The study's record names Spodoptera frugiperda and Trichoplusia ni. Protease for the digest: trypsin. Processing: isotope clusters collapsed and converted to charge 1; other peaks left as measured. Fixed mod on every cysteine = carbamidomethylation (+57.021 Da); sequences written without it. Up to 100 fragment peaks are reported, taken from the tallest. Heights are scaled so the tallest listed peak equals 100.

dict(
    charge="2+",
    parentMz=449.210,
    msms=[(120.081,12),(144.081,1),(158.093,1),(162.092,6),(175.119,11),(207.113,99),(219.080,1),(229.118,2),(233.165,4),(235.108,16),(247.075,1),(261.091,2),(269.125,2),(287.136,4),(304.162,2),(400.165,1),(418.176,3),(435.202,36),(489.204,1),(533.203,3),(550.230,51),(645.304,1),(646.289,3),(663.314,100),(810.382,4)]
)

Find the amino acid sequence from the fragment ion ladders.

Converting the precursor at m/z 449.210 (2+) to neutral mass gives 896.405 Da.

y-ion series, C-terminus onward, starting at 19.018 (water plus a proton):
y1 175.119: +156.101 = R
y2 304.162: +129.043 = E
y3 435.202: +131.040 = M
y4 550.230: +115.028 = D
y5 663.314: +113.084 = L/I
y6 810.382: +147.068 = F
What remains between the final y ion and the whole peptide (MH+)? 87.03 = S

The match is the peptide SFLDMER. Its calculated mass is 896.406 Da. The mass differences alone cannot distinguish L from I.

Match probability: 0.99
What each peak is: 663.314 y5, 207.113 a2, 550.230 y4, 435.202 y3, 235.108 b2, 120.081 imm(F), 175.119 y1, 810.382 y6, 287.136 y2-NH3, 533.203 y4-NH3, 646.289 y5-NH3, 418.176 y3-NH3, 304.162 y2, 229.118 LD internal, 261.091 ME internal, 219.080 DM-CO internal, 489.204 LDME internal, 645.304 y5-H2O, 158.093 y1-NH3, 247.075 DM internal